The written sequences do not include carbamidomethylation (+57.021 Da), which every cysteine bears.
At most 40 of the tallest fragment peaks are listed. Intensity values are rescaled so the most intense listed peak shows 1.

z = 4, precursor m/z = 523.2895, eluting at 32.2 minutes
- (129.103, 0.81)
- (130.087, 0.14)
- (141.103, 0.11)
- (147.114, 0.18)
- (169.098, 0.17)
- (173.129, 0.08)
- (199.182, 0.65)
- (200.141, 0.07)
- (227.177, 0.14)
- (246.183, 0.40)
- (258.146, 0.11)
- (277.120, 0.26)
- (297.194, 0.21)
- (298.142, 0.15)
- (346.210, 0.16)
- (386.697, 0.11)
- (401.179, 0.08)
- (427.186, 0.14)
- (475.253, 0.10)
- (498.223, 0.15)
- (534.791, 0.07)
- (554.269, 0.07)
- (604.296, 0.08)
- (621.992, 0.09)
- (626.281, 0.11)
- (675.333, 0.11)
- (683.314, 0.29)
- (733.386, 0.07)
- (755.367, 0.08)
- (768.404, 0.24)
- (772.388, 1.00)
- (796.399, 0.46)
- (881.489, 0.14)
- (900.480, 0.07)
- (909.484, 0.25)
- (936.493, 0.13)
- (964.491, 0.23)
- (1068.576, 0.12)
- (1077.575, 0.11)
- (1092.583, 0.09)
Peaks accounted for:
y1-H2O 129.103
y1-NH3 130.087
internal-PA-CO 141.103
y1 147.114
internal-PA 169.098
a2 199.182
internal-AK 200.141
b2 227.177
y2-NH3 258.146
internal-PAK 297.194
internal-PAE 298.142
y3 346.210
y7++ 386.697
internal-EDR 401.179
internal-PAEE 427.186
y4 475.253
internal-PAEEA 498.223
y10++ 534.791
y5 604.296
y17+++ 621.992
internal-PAEEAQ 626.281
y6 675.333
y7-NH3 755.367
y7 772.388
a8 881.489
y8 900.480
b8 909.484
y10 1068.576
What it could be:
1. ILEDRPANLPAKPAEEAQK | 99%
Mods: none; Formula: C91H152N26O30; Monoisotopic mass: 2089.1168 Da; Error: +5.8 ppm; Intensity explained: 70%; Bonds covered: 10 of 18; Source protein: TBC1 domain family member 14 (TBC1D14, Q9P2M4); Position in protein: 315-333; Neutral mass: 2089.129 Da; Order taken from the database: E3-N8, P10-A11, A17-Q18

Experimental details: Biological source: Homo sapiens. Fragmented by HCD.